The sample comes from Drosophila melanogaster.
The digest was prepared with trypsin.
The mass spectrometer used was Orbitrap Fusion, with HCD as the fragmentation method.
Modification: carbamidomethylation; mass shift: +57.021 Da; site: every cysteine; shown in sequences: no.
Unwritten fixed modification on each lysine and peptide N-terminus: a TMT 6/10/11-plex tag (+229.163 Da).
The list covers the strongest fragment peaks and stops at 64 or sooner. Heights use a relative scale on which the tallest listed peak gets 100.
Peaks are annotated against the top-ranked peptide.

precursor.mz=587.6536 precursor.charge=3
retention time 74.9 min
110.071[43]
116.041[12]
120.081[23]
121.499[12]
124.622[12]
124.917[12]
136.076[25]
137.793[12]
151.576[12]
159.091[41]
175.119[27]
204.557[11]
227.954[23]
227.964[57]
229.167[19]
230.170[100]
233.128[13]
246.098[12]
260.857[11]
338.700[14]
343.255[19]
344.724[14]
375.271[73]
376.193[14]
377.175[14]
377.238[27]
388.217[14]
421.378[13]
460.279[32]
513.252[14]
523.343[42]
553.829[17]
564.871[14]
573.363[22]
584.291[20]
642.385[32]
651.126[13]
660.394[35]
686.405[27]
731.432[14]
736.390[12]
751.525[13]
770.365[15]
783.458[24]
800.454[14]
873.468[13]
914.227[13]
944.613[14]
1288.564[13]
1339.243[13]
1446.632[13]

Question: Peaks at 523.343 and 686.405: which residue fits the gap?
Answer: Measured gap 163.062 versus residue mass 163.063: a match to tyrosine (Y).

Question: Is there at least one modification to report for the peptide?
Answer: No modification to report.

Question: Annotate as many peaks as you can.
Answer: 523.343 is y2 +FK, 686.405 is y3 +Y, 783.458 is y4 +P, 460.279 is b2 +MV, 573.363 is b3 +L, 660.394 is b4 +S, 731.432 is b5 +A, 642.385 is b4-H2O, 120.081 is imm. F, 136.076 is imm. Y, 230.170 is cleaved tag

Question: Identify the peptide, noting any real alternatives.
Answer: MVLSACSPYFK
Confidence in the match: near certain

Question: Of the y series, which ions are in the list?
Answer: y2, y3 and y4.

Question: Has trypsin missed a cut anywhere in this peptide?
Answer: It has none.